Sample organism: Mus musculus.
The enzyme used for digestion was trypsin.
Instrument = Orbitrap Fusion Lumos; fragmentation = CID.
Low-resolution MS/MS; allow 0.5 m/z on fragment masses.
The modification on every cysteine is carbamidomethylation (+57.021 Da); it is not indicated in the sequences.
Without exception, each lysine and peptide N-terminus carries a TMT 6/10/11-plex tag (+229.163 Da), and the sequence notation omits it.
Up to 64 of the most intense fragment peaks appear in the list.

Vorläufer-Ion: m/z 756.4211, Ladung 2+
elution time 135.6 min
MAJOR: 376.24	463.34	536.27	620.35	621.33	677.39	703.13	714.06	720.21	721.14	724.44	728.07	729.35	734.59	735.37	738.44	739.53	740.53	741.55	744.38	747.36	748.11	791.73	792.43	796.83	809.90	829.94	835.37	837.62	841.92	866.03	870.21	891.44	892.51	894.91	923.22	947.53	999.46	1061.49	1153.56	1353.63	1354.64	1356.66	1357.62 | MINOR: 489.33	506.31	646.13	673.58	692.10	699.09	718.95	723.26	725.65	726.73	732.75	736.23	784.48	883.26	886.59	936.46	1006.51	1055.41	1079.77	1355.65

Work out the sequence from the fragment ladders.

The precursor, m/z 756.4211 with charge state 2+, has neutral mass 1510.828 Da.

For the y series, read from the C-terminus and start from water plus a proton (19.018):
y1 376.24: +357.22 = K(+229.16)
y2 463.34: +87.10 = S
y4 677.39: +214.05 = a mass that would fit D + V, or L/I + T
y5 792.43: +115.04 = D
y6 891.44: +99.01 = V
y7 1006.51: +115.07 = D
y8 1153.56: +147.05 = F
Gap from the last y ion to MH+: 358.27 = E with the terminal +229.16

b series, reading in from the N-terminus, initial value a proton (1.007):
b2 506.31: +505.30 = a mass that would fit E + F, or E + M(+15.99), or L/I + Y, after taking off the terminal +229.16
b3 621.33: +115.02 = D
b4 720.21: +98.88 = V
b5 835.37: +115.16 = D
b6 936.46: +101.09 = T
The whole peptide (MH+ - H2O) lies 557.36 above the last b ion, matching an unassigned stretch

Given the precursor mass, the b ion at 936.46 and the y ion at 463.34 break bonds that are 113.04 apart: L/I

matched_peptide = EFDVDTLSK; calculated_mass = 1510.828 Da. Note that the steps do not separate L from I.

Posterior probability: 0.99
Annotated peaks: y1 (376.24), y2 (463.34), y4 (677.39), y5 (792.43), y6 (891.44), y7 (1006.51), y8 (1153.56), b2 (506.31), b3 (621.33), b4 (720.21), b5 (835.37), b6 (936.46), prec-H2O++ (747.36), b4 13C (721.14), y6 13C (892.51)